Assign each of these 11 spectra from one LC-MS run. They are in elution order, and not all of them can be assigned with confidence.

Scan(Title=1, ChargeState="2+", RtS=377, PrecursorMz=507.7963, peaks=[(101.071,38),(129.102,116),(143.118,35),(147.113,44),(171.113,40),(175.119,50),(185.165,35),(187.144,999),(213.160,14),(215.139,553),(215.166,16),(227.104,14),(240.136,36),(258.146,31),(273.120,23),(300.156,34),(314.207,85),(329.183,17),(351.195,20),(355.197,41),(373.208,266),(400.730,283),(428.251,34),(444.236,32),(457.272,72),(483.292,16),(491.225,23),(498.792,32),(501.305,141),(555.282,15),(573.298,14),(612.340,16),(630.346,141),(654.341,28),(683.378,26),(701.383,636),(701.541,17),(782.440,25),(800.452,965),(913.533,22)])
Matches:
1. TLVAEKPEK	high
Formula: C45H79N11O15 | Monoisotopic mass: 1013.5757 Da | Error: +2.3 ppm
Fragment ions: y1-H2O at 129.102 | int. VA-CO at 143.118 | y1 at 147.113 | int. VA at 171.113 | int. LV-CO at 185.165 | a2 at 187.144 | int. LV at 213.160 | b2 at 215.139 | int. PE at 227.104 | y2-H2O at 258.146 | int. VAE at 300.156 | b3 at 314.207 | int. AEK at 329.183 | y6++ at 351.195 | y3-H2O at 355.197 | y3 at 373.208 | y7++ at 400.730 | int. VAEK at 428.251 | y8++ at 457.272 | y4-H2O at 483.292 | precursor-H2O++ at 498.792 | y4 at 501.305 | y5-H2O at 612.340 | y5 at 630.346 | y6-H2O at 683.378 | y6 at 701.383 | y7-H2O at 782.440 | y7 at 800.452 | y8 at 913.533

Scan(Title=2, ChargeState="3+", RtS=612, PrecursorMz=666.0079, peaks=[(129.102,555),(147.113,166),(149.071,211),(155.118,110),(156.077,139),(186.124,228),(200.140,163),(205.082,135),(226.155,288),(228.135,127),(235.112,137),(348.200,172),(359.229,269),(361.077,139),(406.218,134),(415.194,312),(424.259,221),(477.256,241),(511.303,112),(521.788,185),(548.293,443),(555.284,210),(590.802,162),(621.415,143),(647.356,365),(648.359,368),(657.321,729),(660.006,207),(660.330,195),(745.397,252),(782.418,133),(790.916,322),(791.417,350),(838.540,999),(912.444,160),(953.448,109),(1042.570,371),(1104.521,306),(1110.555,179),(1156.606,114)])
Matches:
1. GKNDPAQQNPSIHTNFVK isolated at M+1	fairly high
Formula: C86H135N27O28 | Monoisotopic mass: 1993.9970 Da
Fragment ions: y1-H2O at 129.102 | y1 at 147.113 | b2 at 186.124 | b4 at 415.194 | y9++ at 521.788 | y6 at 745.397 | y14++ at 790.916 | y14++ 13C at 791.417 | b9 at 953.448 | y9 at 1042.570 | y10 at 1156.606

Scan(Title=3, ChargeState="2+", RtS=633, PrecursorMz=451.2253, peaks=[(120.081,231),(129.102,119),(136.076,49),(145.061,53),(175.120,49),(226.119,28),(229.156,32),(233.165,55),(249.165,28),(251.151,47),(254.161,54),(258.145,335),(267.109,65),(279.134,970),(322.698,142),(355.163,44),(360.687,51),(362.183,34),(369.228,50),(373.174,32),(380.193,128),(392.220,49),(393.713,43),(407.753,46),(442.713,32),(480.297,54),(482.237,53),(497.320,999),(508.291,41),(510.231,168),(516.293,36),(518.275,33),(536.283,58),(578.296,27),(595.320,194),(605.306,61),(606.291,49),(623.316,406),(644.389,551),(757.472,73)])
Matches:
1. DKEHLPY	high
Formula: C41H60N10O13 | Monoisotopic mass: 900.4341 Da | Error: +2.1 ppm
Fragment ions: immonium Y at 136.076 | b2-H2O at 226.119 | y2 at 279.134 | b3-H2O at 355.163 | b6++ at 360.687 | int. EHL-H2O at 362.183 | b3 at 373.174 | int. EHL at 380.193 | y3 at 392.220 | y6++ at 393.713 | precursor-NH3++ at 442.713 | a4 at 482.237 | int. KEHL at 508.291 | b4 at 510.231 | a5 at 595.320 | b5-H2O at 605.306 | b5-NH3 at 606.291 | b5 at 623.316

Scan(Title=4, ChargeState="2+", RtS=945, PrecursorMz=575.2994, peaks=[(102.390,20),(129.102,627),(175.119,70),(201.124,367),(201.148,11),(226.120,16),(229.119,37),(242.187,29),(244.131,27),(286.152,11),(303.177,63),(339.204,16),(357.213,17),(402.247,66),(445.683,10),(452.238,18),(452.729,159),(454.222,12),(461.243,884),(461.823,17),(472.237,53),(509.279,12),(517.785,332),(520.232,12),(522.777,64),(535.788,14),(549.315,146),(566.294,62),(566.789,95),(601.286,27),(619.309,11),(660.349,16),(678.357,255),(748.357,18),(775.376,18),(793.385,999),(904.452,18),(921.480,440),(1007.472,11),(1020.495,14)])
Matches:
1. DIKDEFVQR	high
Formula: C50H80N14O17 | Monoisotopic mass: 1148.5826 Da | Error: +1.4 ppm
Fragment ions: y1 at 175.119 | a2 at 201.124 | b2 at 229.119 | int. IK at 242.187 | int. KD at 244.131 | y2-NH3 at 286.152 | y2 at 303.177 | b3-H2O at 339.204 | b3 at 357.213 | y3 at 402.247 | y7-H2O++ at 452.238 | y7-NH3++ at 452.729 | y7++ at 461.243 | b4 at 472.237 | y8++ at 517.785 | y4 at 549.315 | precursor-H2O++ at 566.294 | precursor-NH3++ at 566.789 | b5 at 601.286 | y5-H2O at 660.349 | y5 at 678.357 | b6 at 748.357 | y6-H2O at 775.376 | y6 at 793.385 | y7-NH3 at 904.452 | y7 at 921.480

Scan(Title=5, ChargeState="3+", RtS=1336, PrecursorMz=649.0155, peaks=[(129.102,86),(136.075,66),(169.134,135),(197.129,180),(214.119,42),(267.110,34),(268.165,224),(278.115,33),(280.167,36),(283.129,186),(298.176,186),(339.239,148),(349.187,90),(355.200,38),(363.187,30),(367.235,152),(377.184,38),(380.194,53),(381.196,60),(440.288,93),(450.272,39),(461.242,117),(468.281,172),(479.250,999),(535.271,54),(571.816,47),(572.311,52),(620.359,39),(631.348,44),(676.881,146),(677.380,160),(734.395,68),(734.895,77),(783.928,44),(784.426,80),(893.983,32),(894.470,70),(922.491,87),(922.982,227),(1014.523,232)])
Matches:
1. VGGYVDPLKPEGQVELSR isolated at M+2	fairly high
Formula: C86H139N23O28 | Monoisotopic mass: 1942.0160 Da
Fragment ions: a2 at 129.102 | immonium Y at 136.075 | b3 at 214.119 | a4 at 349.187 | b4 at 377.184 | y10++ at 571.816 | y12++ at 676.881 | y12++ 13C at 677.380 | y13++ at 734.395 | y13++ 13C at 734.895 | y14++ at 783.928 | y14++ 13C at 784.426 | y16++ at 893.983 | y17++ at 922.491 | y9 at 1014.523

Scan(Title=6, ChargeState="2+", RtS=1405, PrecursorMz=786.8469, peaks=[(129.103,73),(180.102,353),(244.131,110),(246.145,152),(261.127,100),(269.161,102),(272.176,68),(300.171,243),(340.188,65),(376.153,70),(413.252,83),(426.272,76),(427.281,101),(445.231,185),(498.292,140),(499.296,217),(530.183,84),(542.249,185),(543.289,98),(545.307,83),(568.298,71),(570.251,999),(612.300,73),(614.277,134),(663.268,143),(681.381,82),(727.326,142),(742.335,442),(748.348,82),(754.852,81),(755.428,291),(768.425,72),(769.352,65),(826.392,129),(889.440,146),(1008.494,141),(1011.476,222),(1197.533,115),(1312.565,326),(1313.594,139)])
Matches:
1. LM(ox)DGEGQVDDIDHL	high
Formula: C64H101N17O27S | Monoisotopic mass: 1571.6774 Da | Error: +1.2 ppm
Fragment ions: b2 at 261.127 | y2 at 269.161 | b3 at 376.153 | y5 at 612.300 | y6 at 727.326 | precursor-CH4SO++ at 754.852 | y7 at 826.392 | y9 at 1011.476 | y11 at 1197.533 | y12 at 1312.565

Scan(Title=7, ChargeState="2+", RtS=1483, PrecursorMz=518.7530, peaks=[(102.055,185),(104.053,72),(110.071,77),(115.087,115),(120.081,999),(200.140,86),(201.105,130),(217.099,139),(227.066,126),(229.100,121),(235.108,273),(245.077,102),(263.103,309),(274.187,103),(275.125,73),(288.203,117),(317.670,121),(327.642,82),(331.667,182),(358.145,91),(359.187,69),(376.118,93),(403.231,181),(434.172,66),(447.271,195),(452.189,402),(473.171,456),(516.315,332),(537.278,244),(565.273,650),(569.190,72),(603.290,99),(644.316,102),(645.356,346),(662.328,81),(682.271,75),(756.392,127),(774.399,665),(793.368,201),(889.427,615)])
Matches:
1. FDEELDRL	high
Formula: C45H69N11O17 | Monoisotopic mass: 1035.4873 Da | Error: +4.0 ppm
Fragment ions: immonium E at 102.055 | immonium F at 120.081 | int. DE-H2O at 227.066 | a2 at 235.108 | int. DE at 245.077 | b2 at 263.103 | y2 at 288.203 | y3 at 403.231 | y4 at 516.315 | y5 at 645.356 | y6-H2O at 756.392 | y6 at 774.399 | y7 at 889.427

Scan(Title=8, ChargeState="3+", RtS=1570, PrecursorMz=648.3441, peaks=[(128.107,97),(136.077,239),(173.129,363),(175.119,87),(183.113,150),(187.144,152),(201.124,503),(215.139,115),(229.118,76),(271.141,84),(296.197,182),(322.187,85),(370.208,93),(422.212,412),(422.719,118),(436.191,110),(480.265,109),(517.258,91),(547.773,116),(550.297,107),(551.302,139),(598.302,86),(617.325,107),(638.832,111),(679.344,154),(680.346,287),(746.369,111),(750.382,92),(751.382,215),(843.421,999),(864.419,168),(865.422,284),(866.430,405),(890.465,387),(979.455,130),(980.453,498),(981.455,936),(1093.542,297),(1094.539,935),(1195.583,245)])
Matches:
1. LAGKLEDYPLPEEELAR	fairly high
Formula: C87H139N21O29 | Monoisotopic mass: 1942.0048 Da | Error: +2.9 ppm
Fragment ions: immonium Y at 136.077 | y1 at 175.119 | y7++ at 422.212 | y5 at 617.325 | y6 at 746.369 | y7 at 843.421 | b8 at 890.465

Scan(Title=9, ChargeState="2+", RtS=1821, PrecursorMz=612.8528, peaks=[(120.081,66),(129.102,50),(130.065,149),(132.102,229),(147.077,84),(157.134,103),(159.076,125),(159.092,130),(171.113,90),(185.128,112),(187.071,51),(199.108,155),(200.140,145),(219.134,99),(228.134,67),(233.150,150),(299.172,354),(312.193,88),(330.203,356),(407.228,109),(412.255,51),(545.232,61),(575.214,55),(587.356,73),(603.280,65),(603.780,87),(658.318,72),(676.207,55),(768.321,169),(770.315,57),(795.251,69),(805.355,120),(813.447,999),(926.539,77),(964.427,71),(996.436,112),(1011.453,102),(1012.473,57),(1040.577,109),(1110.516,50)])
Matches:
1. ALNLPEGIEIR	medium
Fragment ions: a2 at 157.134 | b2 at 185.128 | b3 at 299.172 | y7++ at 407.228 | b4 at 412.255 | y5 at 587.356 | y7 at 813.447 | y8 at 926.539 | y9 at 1040.577

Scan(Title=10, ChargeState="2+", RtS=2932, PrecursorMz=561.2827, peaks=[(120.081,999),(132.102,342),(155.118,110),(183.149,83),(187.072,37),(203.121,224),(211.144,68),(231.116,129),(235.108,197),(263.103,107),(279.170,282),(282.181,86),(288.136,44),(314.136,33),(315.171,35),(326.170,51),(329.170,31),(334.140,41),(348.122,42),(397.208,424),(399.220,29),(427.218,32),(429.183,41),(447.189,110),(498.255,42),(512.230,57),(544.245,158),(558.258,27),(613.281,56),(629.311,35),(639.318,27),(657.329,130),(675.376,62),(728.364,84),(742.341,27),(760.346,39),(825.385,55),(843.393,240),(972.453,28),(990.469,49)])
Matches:
1. VMTDPIADFL	high
Formula: C51H80N10O16S | Monoisotopic mass: 1120.5474 Da | Error: +3.0 ppm
Fragment ions: immonium F at 120.081 | y1 at 132.102 | int. PI-CO at 183.149 | int. AD at 187.072 | a2 at 203.121 | int. PI at 211.144 | b2 at 231.116 | int. DF-CO at 235.108 | int. DF at 263.103 | y2 at 279.170 | int. PIA at 282.181 | int. TDP at 314.136 | int. DPI at 326.170 | int. ADF at 334.140 | int. MTD at 348.122 | int. DPIA at 397.208 | int. TDPI at 427.218 | b4-H2O at 429.183 | b4 at 447.189 | b5 at 544.245 | b6-H2O at 639.318 | b6 at 657.329 | y6 at 675.376 | b7 at 728.364 | b8-H2O at 825.385 | b8 at 843.393 | b9-H2O at 972.453 | b9 at 990.469

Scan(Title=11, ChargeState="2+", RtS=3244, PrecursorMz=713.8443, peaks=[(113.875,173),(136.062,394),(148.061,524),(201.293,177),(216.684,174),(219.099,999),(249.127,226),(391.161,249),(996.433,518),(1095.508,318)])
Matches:
1. TFDQFIDEVLAE	fairly high
Formula: C65H95N13O23 | Monoisotopic mass: 1425.6664 Da | Error: +5.4 ppm
Fragment ions: y1 at 148.061 | y2 at 219.099 | b2 at 249.127 | int. FDQ at 391.161 | b8 at 996.433 | b9 at 1095.508

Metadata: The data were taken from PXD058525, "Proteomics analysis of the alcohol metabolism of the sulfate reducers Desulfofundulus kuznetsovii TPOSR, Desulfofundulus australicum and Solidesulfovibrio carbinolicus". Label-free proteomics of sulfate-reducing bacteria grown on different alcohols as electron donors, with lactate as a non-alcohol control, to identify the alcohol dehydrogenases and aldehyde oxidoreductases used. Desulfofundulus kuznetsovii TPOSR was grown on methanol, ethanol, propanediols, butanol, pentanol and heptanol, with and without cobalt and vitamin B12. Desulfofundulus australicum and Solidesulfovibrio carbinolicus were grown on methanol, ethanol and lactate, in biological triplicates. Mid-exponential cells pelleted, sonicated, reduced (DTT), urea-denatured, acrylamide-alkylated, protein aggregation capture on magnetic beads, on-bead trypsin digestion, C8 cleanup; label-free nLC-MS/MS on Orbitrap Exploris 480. Sample details: organism: Desulfofundulus kuznetsovii; strain: TPOSR; material: cells; genotype: wild type; treatment: electron donor: butanol; dose: 5 mM; medium: sulfate basal medium with cobalt and vitamin B12; time: mid-exponential phase; setting: 55 °C. Peptides were generated by digestion with trypsin. The instrument in this experiment was Orbitrap Exploris 480; ions were fragmented by HCD.